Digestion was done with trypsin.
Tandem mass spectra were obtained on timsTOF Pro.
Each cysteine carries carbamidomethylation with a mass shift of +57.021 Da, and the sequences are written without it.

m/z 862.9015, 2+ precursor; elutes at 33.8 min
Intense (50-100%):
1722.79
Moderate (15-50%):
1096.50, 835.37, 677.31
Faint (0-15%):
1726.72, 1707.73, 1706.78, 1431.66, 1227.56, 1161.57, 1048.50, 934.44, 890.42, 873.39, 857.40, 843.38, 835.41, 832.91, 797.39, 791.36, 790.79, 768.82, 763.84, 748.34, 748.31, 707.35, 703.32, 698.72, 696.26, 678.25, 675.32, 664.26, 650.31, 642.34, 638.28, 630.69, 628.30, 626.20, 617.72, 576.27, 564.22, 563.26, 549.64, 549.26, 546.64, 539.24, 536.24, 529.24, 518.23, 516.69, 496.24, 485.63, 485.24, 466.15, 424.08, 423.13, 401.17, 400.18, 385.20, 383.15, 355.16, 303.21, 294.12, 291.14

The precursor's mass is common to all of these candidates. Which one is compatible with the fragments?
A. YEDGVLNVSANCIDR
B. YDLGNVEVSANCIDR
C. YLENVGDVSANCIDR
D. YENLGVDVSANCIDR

Answer: A
In terms of matched b and y ions, the counts are 10 for A, 8 for B, 8 for C and 8 for D.

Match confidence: confident
Peak annotations:
y7 835.37
b6 677.31
b10 1048.50
b5 564.22
b8 890.42
y6 748.34
int. EDGV 401.17
y10 1161.57
y8 934.44
y4 563.26
a5 536.24
b7 791.36
b8-NH3 873.39